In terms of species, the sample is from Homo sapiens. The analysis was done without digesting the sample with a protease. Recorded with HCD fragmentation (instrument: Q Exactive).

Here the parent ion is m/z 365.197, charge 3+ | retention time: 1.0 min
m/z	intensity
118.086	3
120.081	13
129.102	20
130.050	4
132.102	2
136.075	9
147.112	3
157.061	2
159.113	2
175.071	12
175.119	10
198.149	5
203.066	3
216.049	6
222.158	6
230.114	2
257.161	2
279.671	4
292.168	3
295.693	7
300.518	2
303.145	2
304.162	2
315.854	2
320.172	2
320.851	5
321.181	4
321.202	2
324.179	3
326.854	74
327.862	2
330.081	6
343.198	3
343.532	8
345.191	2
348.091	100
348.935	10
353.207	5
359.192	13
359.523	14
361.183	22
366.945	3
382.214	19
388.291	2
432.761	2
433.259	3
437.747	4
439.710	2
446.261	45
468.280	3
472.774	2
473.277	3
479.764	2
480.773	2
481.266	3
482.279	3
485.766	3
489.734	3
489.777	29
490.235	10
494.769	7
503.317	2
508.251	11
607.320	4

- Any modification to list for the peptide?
  No.

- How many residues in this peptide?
  The peptide is 9 residues long.

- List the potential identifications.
  DSKRVFGER
Conf.: 0.99

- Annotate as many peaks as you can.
  120.081 -> Imm-F, 175.071 -> a2, 175.119 -> y1, 203.066 -> b2, 304.162 -> y2, 326.854 -> y8³⁺, 359.192 -> parent-H2O³⁺, 359.523 -> parent-NH3³⁺, 361.183 -> y3, 382.214 -> y6²⁺, 437.747 -> y7-NH3²⁺, 446.261 -> y7²⁺, 480.773 -> y8-H2O²⁺, 481.266 -> y8-NH3²⁺, 489.777 -> y8²⁺, 508.251 -> y4, 607.320 -> y5